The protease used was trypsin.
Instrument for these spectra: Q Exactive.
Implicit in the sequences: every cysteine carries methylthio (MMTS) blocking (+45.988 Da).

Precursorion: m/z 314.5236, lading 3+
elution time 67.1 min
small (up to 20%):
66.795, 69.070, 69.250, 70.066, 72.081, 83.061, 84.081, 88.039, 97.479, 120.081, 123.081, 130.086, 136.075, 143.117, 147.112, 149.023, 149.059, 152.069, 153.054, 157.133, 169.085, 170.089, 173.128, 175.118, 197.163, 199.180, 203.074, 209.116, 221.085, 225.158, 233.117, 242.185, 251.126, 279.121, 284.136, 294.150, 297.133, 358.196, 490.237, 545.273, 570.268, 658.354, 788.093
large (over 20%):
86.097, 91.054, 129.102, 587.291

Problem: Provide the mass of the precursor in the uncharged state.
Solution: A neutral mass of 940.549 Da follows from (m/z − 1.00728) × 3.

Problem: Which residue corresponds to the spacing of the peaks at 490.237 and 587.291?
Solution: Between the peaks lies a gap of 97.054, matching proline (P), for which the residue mass is 97.053.

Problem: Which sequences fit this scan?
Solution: ILKPWER
Est. probability: 0.95
Could also be: none found

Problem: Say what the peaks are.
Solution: imm L/I (86.097) | y4 (587.291) | imm K-NH3 (84.081) | y4 2+ (294.150) | imm P (70.066) | y1 (175.118) | a2 (199.180) | y3 (490.237) | y5 2+ (358.196) | internal LK (242.185) | y4-NH3 (570.268) | internal PW (284.136)

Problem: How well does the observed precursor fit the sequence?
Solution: Against the calculated m/z of 314.5238, the error is -0.5 ppm.

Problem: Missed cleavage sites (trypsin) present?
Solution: Count: 0.